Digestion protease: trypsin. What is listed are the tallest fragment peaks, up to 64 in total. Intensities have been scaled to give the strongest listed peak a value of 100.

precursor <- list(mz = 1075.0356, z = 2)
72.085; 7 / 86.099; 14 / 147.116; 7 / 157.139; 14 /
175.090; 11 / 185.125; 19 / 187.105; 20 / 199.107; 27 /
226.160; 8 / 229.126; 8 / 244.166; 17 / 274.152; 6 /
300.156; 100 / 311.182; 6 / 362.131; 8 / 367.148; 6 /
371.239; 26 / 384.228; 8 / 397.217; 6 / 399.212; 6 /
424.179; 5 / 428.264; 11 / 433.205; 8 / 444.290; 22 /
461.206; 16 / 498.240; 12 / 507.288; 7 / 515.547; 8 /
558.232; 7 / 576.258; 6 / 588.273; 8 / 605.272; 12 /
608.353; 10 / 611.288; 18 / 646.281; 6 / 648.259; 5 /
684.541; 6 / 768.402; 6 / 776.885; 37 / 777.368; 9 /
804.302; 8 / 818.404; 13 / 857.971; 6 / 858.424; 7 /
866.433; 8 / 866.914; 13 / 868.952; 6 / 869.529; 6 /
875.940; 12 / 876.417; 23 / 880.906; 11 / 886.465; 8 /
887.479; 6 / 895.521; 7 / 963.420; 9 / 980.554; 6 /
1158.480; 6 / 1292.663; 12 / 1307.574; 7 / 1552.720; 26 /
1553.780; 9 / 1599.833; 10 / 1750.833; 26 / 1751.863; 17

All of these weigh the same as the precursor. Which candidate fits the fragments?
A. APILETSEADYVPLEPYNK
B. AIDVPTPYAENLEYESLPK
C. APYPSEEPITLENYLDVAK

Option B, AIDVPTPYAENLEYESLPK. Matched fragment ions of the b and y series: 1 for A, 12 for B and 1 for C.

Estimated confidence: 99%
Ion assignments: 86.099 immonium L/I | 147.116 y1 | 157.139 a2 | 185.125 b2 | 199.107 int(PT) | 226.160 y2-H2O | 244.166 y2 | 300.156 b3 | 399.212 b4 | 433.205 int(TPYA) | 444.290 y4 | 461.206 int(PYAE) | 611.288 y10²⁺ | 776.885 y13²⁺ | 818.404 y14-H2O²⁺ | 866.914 y15-H2O²⁺ | 875.940 y15²⁺ | 1292.663 y11 | 1552.720 y13 | 1750.833 y15 | 1751.863 y15 M+1